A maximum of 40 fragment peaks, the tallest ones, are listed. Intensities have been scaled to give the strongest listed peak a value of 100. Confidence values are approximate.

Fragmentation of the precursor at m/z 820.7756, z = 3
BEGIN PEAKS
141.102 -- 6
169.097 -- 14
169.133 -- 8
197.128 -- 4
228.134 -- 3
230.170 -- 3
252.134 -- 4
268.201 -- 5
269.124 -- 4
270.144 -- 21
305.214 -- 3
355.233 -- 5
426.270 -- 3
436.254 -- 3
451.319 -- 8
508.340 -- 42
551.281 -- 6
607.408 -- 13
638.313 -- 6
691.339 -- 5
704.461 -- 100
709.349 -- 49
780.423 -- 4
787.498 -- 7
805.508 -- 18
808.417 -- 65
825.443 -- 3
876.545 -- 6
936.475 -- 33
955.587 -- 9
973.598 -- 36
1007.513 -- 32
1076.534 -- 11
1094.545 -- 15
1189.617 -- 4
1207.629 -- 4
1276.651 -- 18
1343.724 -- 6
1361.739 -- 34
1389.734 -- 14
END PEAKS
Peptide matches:
1. (+304.21)-MDSAVQASLS(+79.97)LPATPVGK(+304.21) - 98%
Mods: a TMTpro tag on the N-terminus, phosphorylation on S10 and a TMTpro tag on K18; Theoretical neutral mass: 2459.2992 Da; Precursor mass error: +2.3 ppm; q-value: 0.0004; Protein: Nuclear distribution protein nudE-like 1 (Ndel1, Q78PB6); Species: Rattus norvegicus; Order taken from the database: S10-L11
Peak identities:
y1 +K(+304.21)	451.319
y2 +G	508.340
y3 +V	607.408
y4 +P	704.461
y5 +T	805.508
y6 +A	876.545
y7 +P	973.598
b1 +(+304.21)-M	436.254
b2 +D	551.281
b3 +S	638.313
b4 +A	709.349
b5 +V	808.417
b6 +Q	936.475
b7 +A	1007.513
b8 +S	1094.545
b9 +L	1207.629
y5-H2O	787.498
y7-H2O	955.587
b4-H2O	691.339
b8-H2O	1076.534
b9-H2O	1189.617
b10-H3PO4	1276.651
b11-H3PO4	1389.734
a5	780.423
internal PA-CO	141.102
internal PA	169.097
internal PV-CO	169.133
internal PV	197.128
internal VQ	228.134
internal PAT-H2O	252.134
internal PAT	270.144
intact tag	305.214

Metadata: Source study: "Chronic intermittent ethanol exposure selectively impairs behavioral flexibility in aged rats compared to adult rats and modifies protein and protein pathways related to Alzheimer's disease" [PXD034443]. Organism(s): Rattus norvegicus. The sample: material: hippocampus; time: aged (70 weeks old at start); extract: phosphopeptide enrichment; tmt mix: ethanol gavage and water gavage rats; fraction: 4. Cleavage enzyme: trypsin. Acquisition instrument: Q Exactive HF.